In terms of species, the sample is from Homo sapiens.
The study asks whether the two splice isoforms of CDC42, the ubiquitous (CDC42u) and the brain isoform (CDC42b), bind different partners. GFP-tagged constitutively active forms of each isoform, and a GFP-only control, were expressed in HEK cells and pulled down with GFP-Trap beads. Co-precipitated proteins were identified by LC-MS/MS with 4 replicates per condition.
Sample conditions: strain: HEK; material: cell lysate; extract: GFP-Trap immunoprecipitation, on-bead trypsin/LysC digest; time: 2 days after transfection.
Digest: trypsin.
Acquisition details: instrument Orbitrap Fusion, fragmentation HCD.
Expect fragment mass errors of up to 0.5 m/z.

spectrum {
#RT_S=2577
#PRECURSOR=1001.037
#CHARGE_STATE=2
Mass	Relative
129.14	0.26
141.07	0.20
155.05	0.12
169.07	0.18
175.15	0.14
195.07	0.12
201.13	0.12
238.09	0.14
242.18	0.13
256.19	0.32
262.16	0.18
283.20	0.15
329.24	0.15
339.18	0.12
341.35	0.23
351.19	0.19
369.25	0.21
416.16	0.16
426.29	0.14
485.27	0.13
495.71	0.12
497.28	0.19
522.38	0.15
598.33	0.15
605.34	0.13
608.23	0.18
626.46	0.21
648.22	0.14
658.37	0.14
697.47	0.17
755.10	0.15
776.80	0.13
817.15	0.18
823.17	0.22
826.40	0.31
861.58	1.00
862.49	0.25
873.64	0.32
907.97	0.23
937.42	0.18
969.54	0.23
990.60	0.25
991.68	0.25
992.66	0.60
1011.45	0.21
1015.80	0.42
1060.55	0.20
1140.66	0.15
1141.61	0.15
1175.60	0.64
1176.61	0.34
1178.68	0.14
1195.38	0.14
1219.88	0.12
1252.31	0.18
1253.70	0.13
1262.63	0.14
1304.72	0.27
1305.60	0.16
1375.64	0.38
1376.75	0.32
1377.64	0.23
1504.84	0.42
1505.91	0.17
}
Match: APSLKEAEGKEPELFLSR
Confidence: 99%
Modifications: none; Chemical formula: C89H145N23O29; Intensity explained: 58%; Cleavages seen: 12 of 17; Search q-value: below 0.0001; Neutral mass: 2000.059 Da; Residues whose order the peaks leave open: A1-P2, G9-K10, P12-L14, F15-L16
Annotation: y7 = 861.58 | y10 = 1175.60 | y13 = 1504.84 | y12 = 1375.64 | y10 isotope = 1176.61 | y12 isotope = 1376.75 | y15^2+ = 873.64 | b3 = 256.19 | b8 = 826.40 | y11 = 1304.72 | y7 isotope = 862.49 | y8 = 990.60 | a4 = 341.35 | b4 = 369.25 | b10 = 1011.45 | b6 = 626.46 | a2 = 141.07 | b5 = 497.28 | b4-H2O = 351.19 | y14^2+ = 817.15 | b6-H2O = 608.23 | y2 = 262.16 | b2 = 169.07 | b7 = 697.47 | y13 isotope = 1505.91 | y11 isotope = 1305.60 | a6 = 598.33 | b11 = 1140.66 | y4 = 522.38 | b3-H2O = 238.09 | y1 = 175.15